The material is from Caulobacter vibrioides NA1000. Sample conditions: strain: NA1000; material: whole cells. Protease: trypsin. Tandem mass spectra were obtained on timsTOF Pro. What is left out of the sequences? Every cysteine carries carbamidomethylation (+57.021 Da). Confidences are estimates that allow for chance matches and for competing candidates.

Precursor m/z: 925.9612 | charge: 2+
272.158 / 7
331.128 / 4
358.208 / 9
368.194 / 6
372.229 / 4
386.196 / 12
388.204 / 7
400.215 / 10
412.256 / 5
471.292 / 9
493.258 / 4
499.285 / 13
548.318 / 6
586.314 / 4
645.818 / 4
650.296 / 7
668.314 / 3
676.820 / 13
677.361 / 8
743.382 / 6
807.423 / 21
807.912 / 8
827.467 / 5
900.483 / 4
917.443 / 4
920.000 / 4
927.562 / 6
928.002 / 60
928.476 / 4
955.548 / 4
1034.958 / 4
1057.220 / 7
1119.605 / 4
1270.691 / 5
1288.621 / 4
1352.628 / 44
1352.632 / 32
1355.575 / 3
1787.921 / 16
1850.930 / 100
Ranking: {"VQSAIPM[+15.9949]ATVCEPYIR": 0.90}
Molecular formula: C80H131N21O25S2
Mass error: +0.7 ppm
Intensity explained: 22%
Cleavages seen: 3 of 15
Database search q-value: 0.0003
Source protein: Uridylate kinase (pyrH, Q9A705)
Position in protein: 105-120
Neutral mass: 1849.908 Da
Residues whose order the peaks leave open: V1-I5, P6-C11, P13-R16
Ion assignments:
  272.158 int SAI
  368.194 b4-H2O
  400.215 int QSAI
  471.292 a5
  499.285 b5
  548.318 y4
  676.820 y11++
  677.361 y5
  917.443 p-NH3++
  1352.632 y11